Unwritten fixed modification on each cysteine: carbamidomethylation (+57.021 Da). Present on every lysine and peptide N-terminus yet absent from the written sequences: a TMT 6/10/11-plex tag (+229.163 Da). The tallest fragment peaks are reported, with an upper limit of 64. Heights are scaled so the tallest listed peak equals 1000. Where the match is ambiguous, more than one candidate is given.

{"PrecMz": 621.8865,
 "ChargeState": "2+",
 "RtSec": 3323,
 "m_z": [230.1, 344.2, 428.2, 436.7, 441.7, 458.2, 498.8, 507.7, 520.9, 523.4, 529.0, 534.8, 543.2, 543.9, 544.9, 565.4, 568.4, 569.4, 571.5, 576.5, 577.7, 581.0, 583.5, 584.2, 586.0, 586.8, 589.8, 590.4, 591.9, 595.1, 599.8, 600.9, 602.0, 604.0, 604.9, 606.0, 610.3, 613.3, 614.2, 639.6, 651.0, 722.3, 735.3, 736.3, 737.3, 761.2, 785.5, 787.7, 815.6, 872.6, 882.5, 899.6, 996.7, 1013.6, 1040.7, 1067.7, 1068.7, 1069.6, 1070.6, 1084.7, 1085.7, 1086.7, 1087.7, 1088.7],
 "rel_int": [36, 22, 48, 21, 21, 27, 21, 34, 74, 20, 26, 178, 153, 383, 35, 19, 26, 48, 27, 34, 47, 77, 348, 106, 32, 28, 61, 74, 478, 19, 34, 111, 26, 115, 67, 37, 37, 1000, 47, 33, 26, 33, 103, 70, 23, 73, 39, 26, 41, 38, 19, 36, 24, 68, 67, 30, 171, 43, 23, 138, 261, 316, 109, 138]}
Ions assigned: 428.2 y4, 785.5 y5, 899.6 y6, 344.2 b1, 458.2 b2, 815.6 b3, 872.6 b4, 1068.7 b6, 534.8 b6++, 882.5 y6-NH3, 787.7 a3, 1040.7 a6, 613.3 parent-H2O++, 1069.6 b6 M+1
Putative peptide: NNKGPVR
Confidence: probable, 95%
Modified residues: only the fixed ones
Molecular formula: C48[13C]8H97N15[15N]2O14
Calculated monoisotopic mass: 1241.7610 Da
Error: -2.1 ppm
Intensity explained: 30%
Cleavages seen: 5 of 6
Species: Rattus norvegicus
Measured neutral mass: 1241.758 Da
Stretches of unproven order: P5-V6

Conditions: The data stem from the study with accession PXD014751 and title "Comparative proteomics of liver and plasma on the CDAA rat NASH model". Species sampled: Rattus norvegicus. Recorded for this sample: strain: Han Wistar (RjHan:WI); time: 12 weeks on diet; diet: CDAA and CSAA animals mixed in one TMT plex. The proteins were cleaved with trypsin. Peptides were fragmented with CID and the spectra were recorded on Orbitrap Fusion Lumos. Fragment m/z values are accurate only to about 0.5.